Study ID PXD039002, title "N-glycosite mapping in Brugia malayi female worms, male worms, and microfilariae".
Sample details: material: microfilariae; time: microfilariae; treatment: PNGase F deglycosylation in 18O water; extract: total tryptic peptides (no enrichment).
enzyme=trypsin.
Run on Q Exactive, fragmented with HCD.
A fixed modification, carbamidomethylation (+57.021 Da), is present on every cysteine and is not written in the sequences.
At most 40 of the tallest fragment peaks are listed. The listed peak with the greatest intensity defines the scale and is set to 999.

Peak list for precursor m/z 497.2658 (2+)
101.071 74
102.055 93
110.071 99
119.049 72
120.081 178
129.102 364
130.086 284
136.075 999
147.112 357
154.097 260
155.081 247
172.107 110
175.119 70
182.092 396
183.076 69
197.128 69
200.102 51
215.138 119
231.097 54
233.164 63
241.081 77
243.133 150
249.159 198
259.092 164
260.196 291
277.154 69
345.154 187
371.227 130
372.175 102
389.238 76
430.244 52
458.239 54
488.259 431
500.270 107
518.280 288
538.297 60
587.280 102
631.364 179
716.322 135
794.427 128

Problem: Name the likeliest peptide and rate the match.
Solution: QAYIEELK - 99%

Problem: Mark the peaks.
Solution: [(101.071, "a1"), (102.055, "immonium E"), (129.102, "y1-H2O"), (130.086, "y1-NH3"), (136.075, "immonium Y"), (147.112, "y1"), (172.107, "a2"), (182.092, "b2-H2O"), (183.076, "b2-NH3"), (200.102, "b2"), (215.138, "internal IE-CO"), (231.097, "internal EE-CO"), (241.081, "internal EE-H2O"), (243.133, "internal IE"), (249.159, "internal YI-CO"), (259.092, "internal EE"), (260.196, "y2"), (277.154, "internal YI"), (345.154, "b3-H2O"), (371.227, "y3-H2O"), (372.175, "internal IEE"), (389.238, "y3"), (458.239, "b4-H2O"), (488.259, "parent-H2O^2"), (500.270, "y4-H2O"), (518.280, "y4"), (587.280, "b5-H2O"), (631.364, "y5"), (716.322, "b6-H2O"), (794.427, "y6")]

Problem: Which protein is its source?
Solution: Bm7619 (Bm7619, A0A0H5SCY5), residues 185 to 192.